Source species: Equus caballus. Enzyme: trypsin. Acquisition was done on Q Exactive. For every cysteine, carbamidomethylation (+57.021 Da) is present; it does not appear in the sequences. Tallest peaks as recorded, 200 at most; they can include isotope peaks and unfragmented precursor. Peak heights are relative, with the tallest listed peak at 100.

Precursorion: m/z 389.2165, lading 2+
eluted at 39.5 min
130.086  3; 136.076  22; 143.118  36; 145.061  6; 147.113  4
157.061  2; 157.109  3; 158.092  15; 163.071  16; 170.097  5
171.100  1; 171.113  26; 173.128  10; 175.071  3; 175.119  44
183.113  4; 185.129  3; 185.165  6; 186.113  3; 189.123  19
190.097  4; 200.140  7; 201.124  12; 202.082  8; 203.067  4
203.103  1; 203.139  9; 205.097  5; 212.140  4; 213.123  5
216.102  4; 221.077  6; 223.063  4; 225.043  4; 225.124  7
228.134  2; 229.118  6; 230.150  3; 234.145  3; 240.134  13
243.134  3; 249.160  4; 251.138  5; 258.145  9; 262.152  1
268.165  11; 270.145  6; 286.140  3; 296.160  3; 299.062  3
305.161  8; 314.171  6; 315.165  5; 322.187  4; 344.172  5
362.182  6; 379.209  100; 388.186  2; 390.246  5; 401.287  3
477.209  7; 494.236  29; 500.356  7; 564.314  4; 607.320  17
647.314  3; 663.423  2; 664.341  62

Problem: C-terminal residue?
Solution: The residue is arginine (R).

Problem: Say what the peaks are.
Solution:
175.119 → y1+ +R
322.187 → y2+ +F
379.209 → y3+ +G
494.236 → y4+ +D
607.320 → y5+ +L
664.341 → y6+ +G
171.113 → b2+ +LG
157.109 → y1-H2O+
158.092 → y1-NH3+
305.161 → y2-NH3+
362.182 → y3-NH3+
477.209 → y4-NH3+
647.314 → y6-NH3+
143.118 → a2+
201.124 → int LD-CO
205.097 → int GF
229.118 → int LD
286.140 → int GLD

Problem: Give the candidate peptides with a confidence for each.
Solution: LGLDGFR (99%)

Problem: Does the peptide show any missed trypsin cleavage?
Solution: Missed sites: 0.